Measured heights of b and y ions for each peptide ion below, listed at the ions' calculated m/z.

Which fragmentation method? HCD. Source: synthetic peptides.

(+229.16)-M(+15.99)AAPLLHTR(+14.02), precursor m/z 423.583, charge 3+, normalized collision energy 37
```text
189.135/32.0 [y1]
214.124/28.0 [y3++]
270.666/7.0 [y4++]
290.182/33.0 [y2]
327.208/1.0 [y5++]
375.735/9.0 [y6++]
377.206/47.0 [b1]
427.241/74.0 [y3]
448.243/100.0 [b2]
519.280/75.0 [b3]
540.325/64.0 [y4]
616.333/3.0 [b4]
653.409/21.0 [y5]
729.417/11.0 [b5]
750.462/21.0 [y6]
```

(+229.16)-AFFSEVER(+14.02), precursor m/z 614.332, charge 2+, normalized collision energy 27
```text
189.135/100.0 [y1]
301.207/30.0 [b1]
417.246/28.0 [y3]
448.276/12.0 [b2]
595.344/10.0 [b3]
633.320/10.0 [y5]
682.376/4.0 [b4]
780.389/11.0 [y6]
811.419/31.0 [b5]
910.487/14.0 [b6]
927.457/18.0 [y7]
1039.530/37.0 [b7]
```

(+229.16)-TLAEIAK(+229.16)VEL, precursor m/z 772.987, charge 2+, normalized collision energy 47
```text
331.218/90.0 [b1]
444.302/58.0 [b2]
515.339/58.0 [b3]
593.384/8.0 [b7++]
642.918/1.0 [b8++]
644.382/100.0 [b4]
717.471/7.0 [y4]
757.466/26.0 [b5]
788.508/9.0 [y5]
828.503/17.0 [b6]
901.592/3.0 [y6]
1030.635/5.0 [y7]
1101.672/2.0 [y8]
```

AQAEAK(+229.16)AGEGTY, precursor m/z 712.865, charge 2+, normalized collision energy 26
```text
182.081/16.0 [y1]
200.103/75.0 [b2]
271.140/26.0 [b3]
283.129/22.0 [y2]
340.150/13.0 [y3]
478.772/10.0 [b8++]
543.293/27.0 [b9++]
571.804/14.0 [b10++]
597.251/34.0 [y6]
613.317/59.0 [y10++]
622.328/43.0 [b11++]
828.478/79.0 [b6]
899.515/61.0 [b7]
954.509/41.0 [y7]
956.536/23.0 [b8]
1025.547/58.0 [y8]
1085.579/31.0 [b9]
1142.600/14.0 [b10]
1154.589/50.0 [y9]
1225.626/100.0 [y10]
```

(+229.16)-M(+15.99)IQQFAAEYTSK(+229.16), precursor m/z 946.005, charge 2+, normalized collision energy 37
```text
376.276/90.0 [y1]
377.206/76.0 [b1]
463.308/97.0 [y2]
490.290/19.0 [b2]
564.355/87.0 [y3]
618.348/20.0 [b3]
727.419/100.0 [y4]
746.407/21.0 [b4]
856.461/56.0 [y5]
893.475/16.0 [b5]
927.498/75.0 [y6]
964.512/7.0 [b6]
998.536/77.0 [y7]
1035.549/7.0 [b7]
1145.604/58.0 [y8]
1164.592/5.0 [b8]
1273.663/29.0 [y9]
1327.655/23.0 [b9]
1401.721/22.0 [y10]
1514.805/13.0 [y11]
```

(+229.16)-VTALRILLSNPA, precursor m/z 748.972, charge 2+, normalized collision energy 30
```text
187.108/87.0 [y2]
301.151/11.0 [y3]
329.239/32.0 [b1]
388.183/4.0 [y4]
430.286/7.0 [b2]
498.842/7.0 [b7++]
501.323/5.0 [b3]
555.384/13.0 [b8++]
598.900/9.0 [b9++]
614.407/4.0 [b4]
655.922/100.0 [b10++]
704.448/18.0 [b11++]
770.509/3.0 [b5]
1067.657/4.0 [y10]
1109.761/10.0 [b8]
1168.705/24.0 [y11]
1196.793/5.0 [b9]
1310.836/26.0 [b10]
```